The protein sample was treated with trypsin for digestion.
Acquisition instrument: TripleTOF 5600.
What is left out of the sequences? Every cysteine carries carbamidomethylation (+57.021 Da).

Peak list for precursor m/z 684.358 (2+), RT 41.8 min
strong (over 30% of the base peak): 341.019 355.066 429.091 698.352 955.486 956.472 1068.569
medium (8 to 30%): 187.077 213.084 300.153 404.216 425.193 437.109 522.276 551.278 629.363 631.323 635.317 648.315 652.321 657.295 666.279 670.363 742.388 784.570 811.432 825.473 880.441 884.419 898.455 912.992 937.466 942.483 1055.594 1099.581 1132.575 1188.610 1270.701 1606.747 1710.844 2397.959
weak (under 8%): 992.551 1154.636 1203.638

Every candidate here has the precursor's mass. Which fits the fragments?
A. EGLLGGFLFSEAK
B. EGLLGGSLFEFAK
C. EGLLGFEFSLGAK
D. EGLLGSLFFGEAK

D

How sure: 99%
Identified fragments:
mz,ion
187.077,b2+
300.153,b3+
404.216,y4+
551.278,y5+
670.363,b7+
698.352,y6+
811.432,y7+
880.441,y8-H2O+
898.455,y8+
937.466,y9-H2O+
955.486,y9+
1068.569,y10+
1132.575,b11-H2O+
1203.638,b12-H2O+